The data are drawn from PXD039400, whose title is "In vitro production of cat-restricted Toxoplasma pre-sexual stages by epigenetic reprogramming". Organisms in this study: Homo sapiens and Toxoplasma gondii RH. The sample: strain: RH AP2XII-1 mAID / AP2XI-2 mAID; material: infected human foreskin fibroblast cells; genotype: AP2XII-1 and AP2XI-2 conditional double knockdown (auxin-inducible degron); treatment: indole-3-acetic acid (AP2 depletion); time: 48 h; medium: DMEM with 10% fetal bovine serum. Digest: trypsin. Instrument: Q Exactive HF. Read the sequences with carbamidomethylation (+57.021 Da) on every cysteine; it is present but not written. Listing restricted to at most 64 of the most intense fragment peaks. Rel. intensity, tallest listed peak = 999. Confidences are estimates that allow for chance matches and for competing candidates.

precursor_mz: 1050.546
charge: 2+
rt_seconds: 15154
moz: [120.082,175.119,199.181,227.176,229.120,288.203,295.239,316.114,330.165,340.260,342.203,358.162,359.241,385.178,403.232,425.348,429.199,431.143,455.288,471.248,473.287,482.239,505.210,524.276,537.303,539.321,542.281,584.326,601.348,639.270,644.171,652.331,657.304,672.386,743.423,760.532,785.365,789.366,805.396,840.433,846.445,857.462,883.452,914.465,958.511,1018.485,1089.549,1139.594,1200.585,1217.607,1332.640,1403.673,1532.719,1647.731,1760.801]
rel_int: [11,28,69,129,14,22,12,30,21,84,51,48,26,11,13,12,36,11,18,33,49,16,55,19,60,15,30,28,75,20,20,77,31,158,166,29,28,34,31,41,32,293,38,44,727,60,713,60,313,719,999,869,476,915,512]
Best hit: LIILDEADQMTNAAQNALR
How sure: 99%
Could also be: nothing close
PTMs: none | Calculated mass: 2099.0681 Da | Explained intensity: 84% | Bonds covered: 17 of 18 | Order not shown by the fragments: none
Fragment annotation:
* 175.119 = y1
* 199.181 = a2
* 227.176 = b2
* 229.120 = internal-LD
* 288.203 = y2
* 316.114 = internal-DEA
* 340.260 = b3
* 342.203 = internal-ILD
* 358.162 = internal-LDE
* 359.241 = y3
* 429.199 = internal-LDEA
* 431.143 = internal-DEAD
* 455.288 = internal-IILD
* 471.248 = y9-NH3++
* 473.287 = y4
* 601.348 = y5
* 672.386 = y6
* 743.423 = y7
* 840.433 = y8-NH3
* 857.462 = y8
* 958.511 = y9
* 1089.549 = y10
* 1200.585 = y11-NH3
* 1217.607 = y11
* 1332.640 = y12
* 1403.673 = y13
* 1532.719 = y14
* 1647.731 = y15